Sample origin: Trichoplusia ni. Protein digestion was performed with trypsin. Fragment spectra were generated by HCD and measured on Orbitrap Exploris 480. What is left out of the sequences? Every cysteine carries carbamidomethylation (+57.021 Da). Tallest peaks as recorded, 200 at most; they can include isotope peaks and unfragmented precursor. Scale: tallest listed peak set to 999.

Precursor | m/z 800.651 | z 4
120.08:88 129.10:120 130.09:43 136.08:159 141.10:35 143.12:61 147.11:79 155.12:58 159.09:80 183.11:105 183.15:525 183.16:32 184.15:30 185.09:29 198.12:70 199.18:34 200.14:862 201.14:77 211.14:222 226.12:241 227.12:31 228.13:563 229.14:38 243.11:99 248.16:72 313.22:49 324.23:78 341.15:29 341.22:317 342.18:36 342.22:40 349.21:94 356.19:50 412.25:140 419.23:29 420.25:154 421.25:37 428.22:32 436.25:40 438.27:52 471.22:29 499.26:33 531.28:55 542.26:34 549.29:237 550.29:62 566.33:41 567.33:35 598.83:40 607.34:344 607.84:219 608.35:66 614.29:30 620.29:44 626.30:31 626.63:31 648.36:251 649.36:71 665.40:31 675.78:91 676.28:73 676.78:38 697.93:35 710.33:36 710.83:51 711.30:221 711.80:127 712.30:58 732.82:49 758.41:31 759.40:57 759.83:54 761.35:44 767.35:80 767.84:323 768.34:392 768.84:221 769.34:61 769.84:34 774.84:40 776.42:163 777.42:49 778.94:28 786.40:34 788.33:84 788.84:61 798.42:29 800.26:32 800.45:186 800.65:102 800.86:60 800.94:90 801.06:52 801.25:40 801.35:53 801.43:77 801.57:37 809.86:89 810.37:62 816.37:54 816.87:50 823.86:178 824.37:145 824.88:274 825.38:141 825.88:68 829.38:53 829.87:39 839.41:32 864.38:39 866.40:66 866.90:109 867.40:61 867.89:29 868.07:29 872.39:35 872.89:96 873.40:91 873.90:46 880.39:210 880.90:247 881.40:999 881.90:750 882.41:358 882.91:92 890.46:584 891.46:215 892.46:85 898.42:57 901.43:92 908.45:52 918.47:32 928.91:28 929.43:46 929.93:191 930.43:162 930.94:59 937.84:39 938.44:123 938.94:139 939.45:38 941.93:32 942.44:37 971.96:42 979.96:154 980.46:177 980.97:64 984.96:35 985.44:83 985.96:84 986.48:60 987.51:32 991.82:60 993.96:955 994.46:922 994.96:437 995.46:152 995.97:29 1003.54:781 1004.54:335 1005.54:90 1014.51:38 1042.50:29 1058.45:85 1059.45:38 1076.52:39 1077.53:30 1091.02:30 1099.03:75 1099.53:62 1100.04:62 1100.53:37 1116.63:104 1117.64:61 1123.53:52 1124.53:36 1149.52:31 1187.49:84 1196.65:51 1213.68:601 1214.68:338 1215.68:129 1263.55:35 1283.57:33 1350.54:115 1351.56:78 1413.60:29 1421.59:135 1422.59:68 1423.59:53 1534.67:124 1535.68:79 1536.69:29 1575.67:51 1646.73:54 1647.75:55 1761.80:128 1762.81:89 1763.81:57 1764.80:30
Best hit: NLLAYECHFDRGGIDPQPIINQVEATTK
Reliability: 0.99
Chemical formula: C140H219N39O45S | Calculated mass: 3198.5768 Da | Bond coverage: 20 of 27 | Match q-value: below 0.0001 | Organism: Trichoplusia ni | Order taken from the database: N1-L2, Y5-C7, H8-D10, I14-D15
Fragment ions:
120.08	imm. F
129.10	y(1)-18
130.09	y(1)-17
136.08	imm. Y
147.11	y(1)
183.15	int. PI-28
184.15	int. PI-28+i
198.12	int. PQ-28
200.14	a(2)
201.14	a(2)+i
211.14	int. PI
226.12	int. PQ
227.12	int. PQ+i
228.13	b(2)
229.14	b(2)+i
243.11	int. NQ
248.16	y(2)
313.22	a(3)
324.23	int. PII
341.15	int. DPQ
341.22	b(3)
342.18	int. NQV
342.22	b(3)+i
349.21	y(3)
356.19	int. INQ
412.25	b(4)
420.25	y(4)
421.25	y(4)+i
428.22	int. QVEA
436.25	int. PQPI
438.27	int. PIIN
471.22	int. NQVE
531.28	y(5)-18
549.29	y(5)
550.29	y(5)+i
566.33	int. PIINQ
598.83	y(11)-17^2
607.34	y(11)^2
607.84	y(11)^2+i
608.35	y(11)^2+2i
620.29	b(16)^3
648.36	y(6)
649.36	y(6)+i
665.40	int. PIINQV
710.33	b(11)^2
710.83	b(11)^2+i
758.41	y(7)-18
767.35	b(13)^2
776.42	y(7)
777.42	y(7)+i
800.65	parent^4
864.38	b(7)
872.89	b(15)-17^2
873.40	b(15)-17^2+i
873.90	b(15)-17^2+2i
881.40	b(15)^2
881.90	b(15)^2+i
882.41	b(15)^2+2i
882.91	b(15)^2+3i
890.46	y(8)
891.46	y(8)+i
892.46	y(8)+2i
929.93	b(16)^2
930.43	b(16)^2+i
930.94	b(16)^2+2i
984.96	b(17)-18^2
985.44	b(17)-17^2
993.96	b(17)^2
994.46	b(17)^2+i
994.96	b(17)^2+2i
995.46	b(17)^2+3i
1003.54	y(9)
1004.54	y(9)+i
1005.54	y(9)+2i
1099.03	b(19)^2
1099.53	b(19)^2+i
1100.04	b(19)^2+2i
1116.63	y(10)
1117.64	y(10)+i
1196.65	y(11)-17
1213.68	y(11)
1214.68	y(11)+i
1215.68	y(11)+2i
1263.55	b(10)
1761.80	b(15)
1762.81	b(15)+i
1763.81	b(15)+2i
1764.80	b(15)+3i